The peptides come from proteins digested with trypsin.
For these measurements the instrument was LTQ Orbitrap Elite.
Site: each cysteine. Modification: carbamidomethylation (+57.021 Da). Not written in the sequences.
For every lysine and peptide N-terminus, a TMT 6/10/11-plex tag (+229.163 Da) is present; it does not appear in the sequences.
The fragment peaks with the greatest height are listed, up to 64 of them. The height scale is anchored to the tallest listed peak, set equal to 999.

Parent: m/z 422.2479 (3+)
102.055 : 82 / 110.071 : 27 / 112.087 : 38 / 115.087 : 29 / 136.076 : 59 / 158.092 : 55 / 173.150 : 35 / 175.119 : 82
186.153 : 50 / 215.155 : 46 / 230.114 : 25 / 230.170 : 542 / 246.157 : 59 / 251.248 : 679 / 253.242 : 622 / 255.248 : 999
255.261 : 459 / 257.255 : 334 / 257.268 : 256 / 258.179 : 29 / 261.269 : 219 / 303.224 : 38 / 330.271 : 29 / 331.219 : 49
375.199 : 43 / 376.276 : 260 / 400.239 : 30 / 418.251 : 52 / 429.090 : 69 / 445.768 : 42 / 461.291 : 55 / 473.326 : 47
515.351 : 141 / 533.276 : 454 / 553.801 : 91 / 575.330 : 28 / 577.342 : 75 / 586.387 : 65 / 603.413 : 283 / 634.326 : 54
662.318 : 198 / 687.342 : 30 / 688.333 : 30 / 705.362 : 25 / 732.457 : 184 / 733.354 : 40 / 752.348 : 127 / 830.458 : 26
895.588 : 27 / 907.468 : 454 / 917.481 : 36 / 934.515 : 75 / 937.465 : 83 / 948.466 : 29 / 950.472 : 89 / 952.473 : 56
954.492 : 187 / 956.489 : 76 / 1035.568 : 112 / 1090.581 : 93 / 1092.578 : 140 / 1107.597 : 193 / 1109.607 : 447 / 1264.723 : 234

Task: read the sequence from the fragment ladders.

The precursor appears at m/z 422.2479 with charge 3+; its neutral mass is 1263.722 Da.

The y-ion series, read from the C-terminus, with a start of 19.018 (water plus a proton):
y1 376.276: +357.258 = K(+229.16)
y3 603.413: +227.137 = a gap, perhaps A + R, or L/I + N, or Q + V
y4 732.457: +129.044 = E
y6 934.515: +202.058 = a gap, perhaps A + M, or D + S
Last y -> MH+ (whole peptide): 330.21 = T with the terminal +229.16

b ladder, read from the N-terminal end, beginning with a proton (1.007):
b1 331.219: +330.212 = T with the terminal +229.16
b2 418.251: +87.032 = S
b3 533.276: +115.025 = D
b4 662.318: +129.042 = E
b5 733.354: +71.036 = A
MH+ minus water minus the last b ion: 513.36 = a gap, perhaps K(+229.16) + R

Between the cleavages of b 733.354 and y 376.276, by the precursor mass: 156.11 = R

Peptide: TSDEARK | calculated mass: 1263.719 Da.

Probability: 0.99
Annotation: {"230.170": "intact tag", "533.276": "b3", "603.413": "y3", "376.276": "y1", "1264.723": "precursor", "662.318": "b4", "732.457": "y4", "515.351": "y2-NH3", "102.055": "Imm-E", "934.515": "y6", "586.387": "y3-NH3", "634.326": "a4", "418.251": "b2", "331.219": "b1", "733.354": "b5", "112.087": "Imm-R-NH3", "303.224": "a1", "917.481": "y6-NH3", "400.239": "b2-H2O", "258.179": "y2-NH3++", "830.458": "y5-NH3", "705.362": "a5"}